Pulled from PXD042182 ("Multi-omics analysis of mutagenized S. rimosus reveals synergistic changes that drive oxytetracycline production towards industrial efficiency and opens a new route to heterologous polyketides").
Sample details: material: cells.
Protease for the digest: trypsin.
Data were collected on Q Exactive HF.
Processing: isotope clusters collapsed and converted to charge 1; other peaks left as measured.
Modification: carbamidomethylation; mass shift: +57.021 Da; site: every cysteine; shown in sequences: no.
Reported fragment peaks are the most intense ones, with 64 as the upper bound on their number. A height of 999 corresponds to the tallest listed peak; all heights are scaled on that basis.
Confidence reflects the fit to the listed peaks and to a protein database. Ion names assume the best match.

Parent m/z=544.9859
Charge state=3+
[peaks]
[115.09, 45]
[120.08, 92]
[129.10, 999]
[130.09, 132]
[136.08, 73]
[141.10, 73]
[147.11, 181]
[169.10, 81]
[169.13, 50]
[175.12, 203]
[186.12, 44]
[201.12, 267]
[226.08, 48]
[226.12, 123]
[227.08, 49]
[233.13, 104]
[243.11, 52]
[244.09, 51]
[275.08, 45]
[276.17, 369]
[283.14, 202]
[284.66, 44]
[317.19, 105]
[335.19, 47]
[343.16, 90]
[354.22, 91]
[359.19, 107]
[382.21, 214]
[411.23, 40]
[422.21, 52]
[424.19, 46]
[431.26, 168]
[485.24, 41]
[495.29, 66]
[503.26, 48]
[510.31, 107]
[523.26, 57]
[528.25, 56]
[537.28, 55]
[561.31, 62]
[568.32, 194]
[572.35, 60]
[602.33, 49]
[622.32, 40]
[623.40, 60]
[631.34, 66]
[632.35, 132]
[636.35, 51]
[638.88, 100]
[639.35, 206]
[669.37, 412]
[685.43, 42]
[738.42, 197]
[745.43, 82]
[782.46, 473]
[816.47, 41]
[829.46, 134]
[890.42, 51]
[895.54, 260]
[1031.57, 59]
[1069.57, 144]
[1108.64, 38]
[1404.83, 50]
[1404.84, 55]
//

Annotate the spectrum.
129.10	y1-H2O
130.09	y1-NH3
147.11	y1
201.12	a2
283.14	PAN internal
284.66	y6++
335.19	y7++
382.21	PANV internal
411.23	KPAN internal
431.26	y5
495.29	PANVI internal
568.32	y6
622.32	b6-NH3
638.88	y13++
639.35	b6
669.37	y7
738.42	b7
782.46	y8
895.54	y9
1108.64	y11
1404.83	y14

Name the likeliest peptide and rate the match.
DIKPANVIITHGGAVK
Match probability: 99%

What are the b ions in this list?
b6 and b7.